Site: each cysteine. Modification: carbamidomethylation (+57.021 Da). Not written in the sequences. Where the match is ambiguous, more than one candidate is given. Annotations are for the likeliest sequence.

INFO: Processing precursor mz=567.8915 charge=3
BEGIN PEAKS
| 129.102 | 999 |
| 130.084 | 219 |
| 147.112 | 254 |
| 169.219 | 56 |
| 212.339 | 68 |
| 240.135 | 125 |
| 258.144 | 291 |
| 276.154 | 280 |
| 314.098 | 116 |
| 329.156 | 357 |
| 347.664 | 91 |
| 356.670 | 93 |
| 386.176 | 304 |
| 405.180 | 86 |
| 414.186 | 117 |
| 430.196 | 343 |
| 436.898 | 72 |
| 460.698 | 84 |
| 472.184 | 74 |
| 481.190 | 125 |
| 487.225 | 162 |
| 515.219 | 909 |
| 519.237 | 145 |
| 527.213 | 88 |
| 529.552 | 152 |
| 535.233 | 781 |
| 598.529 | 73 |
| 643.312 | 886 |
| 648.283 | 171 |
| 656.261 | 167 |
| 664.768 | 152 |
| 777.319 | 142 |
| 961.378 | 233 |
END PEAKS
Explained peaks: 147.11 y1, 276.15 y2, 519.24 y4, 648.28 y5, 777.32 y6, 329.16 b3, 386.18 b4, 515.22 b5, 643.31 b6, 129.10 y1-H2O, 130.08 y1-NH3, 258.14 y2-H2O, 961.38 y8-H3PO4, 481.19 y8-H3PO4 2+, 356.67 b7-H3PO4 2+, 414.19 b8-H3PO4 2+, 664.77 b12-H3PO4 2+, 487.23 a5, 535.23 prec-H3PO4 3+
Putative peptide: RGDGEKS(ph)DEENEEK
Probability correct: 0.99
Explained intensity: 81%
Cleavages seen: 9 of 13
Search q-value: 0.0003
Species: Homo sapiens
Measured neutral mass: 1700.653 Da

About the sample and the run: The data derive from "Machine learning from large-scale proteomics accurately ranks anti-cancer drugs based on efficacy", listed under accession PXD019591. Taxonomy: Homo sapiens. Recorded for this sample: material: cancer cell line. Enzyme used for proteolysis: trypsin. Measured on Q Exactive Plus.